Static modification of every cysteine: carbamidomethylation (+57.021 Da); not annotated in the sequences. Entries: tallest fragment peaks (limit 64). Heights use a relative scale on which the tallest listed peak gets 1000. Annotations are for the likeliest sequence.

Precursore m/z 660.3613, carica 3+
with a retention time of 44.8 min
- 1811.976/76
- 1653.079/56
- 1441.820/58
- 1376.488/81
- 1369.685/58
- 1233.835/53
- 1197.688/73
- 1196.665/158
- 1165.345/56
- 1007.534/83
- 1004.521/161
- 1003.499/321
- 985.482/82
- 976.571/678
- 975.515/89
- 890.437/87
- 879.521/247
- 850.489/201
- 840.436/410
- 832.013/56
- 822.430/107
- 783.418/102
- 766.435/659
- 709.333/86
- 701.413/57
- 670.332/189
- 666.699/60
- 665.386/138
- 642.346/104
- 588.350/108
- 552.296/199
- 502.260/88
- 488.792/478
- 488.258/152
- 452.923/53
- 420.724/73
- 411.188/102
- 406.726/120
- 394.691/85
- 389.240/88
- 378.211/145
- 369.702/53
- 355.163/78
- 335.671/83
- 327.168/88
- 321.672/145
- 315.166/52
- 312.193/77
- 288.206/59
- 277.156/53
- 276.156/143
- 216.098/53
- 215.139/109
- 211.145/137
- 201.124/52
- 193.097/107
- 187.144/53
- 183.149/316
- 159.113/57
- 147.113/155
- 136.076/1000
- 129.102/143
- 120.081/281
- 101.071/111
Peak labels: 147.113 -> y1 +K | 276.156 -> y2 +E | 389.240 -> y3 +L | 552.296 -> y4 +Y | 665.386 -> y5 +L | 766.435 -> y6 +T | 879.521 -> y7 +I | 976.571 -> y8 +P | 488.792 -> y8^2 | 1196.665 -> y10 +GY | 670.332 -> b5 | 335.671 -> b5^2 | 783.418 -> b6 +I | 840.436 -> b7 +G | 420.724 -> b7^2 | 1003.499 -> b8 +Y | 502.260 -> b8^2 | 129.102 -> y1-H2O | 822.430 -> b7-H2O | 985.482 -> b8-H2O | 183.149 -> PI-CO internal | 187.144 -> IT-CO internal | 211.145 -> PI internal | 215.139 -> IT internal | 216.098 -> SQ internal | 277.156 -> LY internal | 312.193 -> PIT internal | 101.071 -> immonium Q | 120.081 -> immonium F | 136.076 -> immonium Y
Top candidate: [+42.0106]-KHSQFIGYPITLYLEK (prob. 50%); or [+42.0106]-KHSQFLGYPITLYLEK (prob. 50%)
Measured neutral mass: 1978.062 Da

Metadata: Species: Homo sapiens. Protease used: trypsin. Fragmentation = HCD.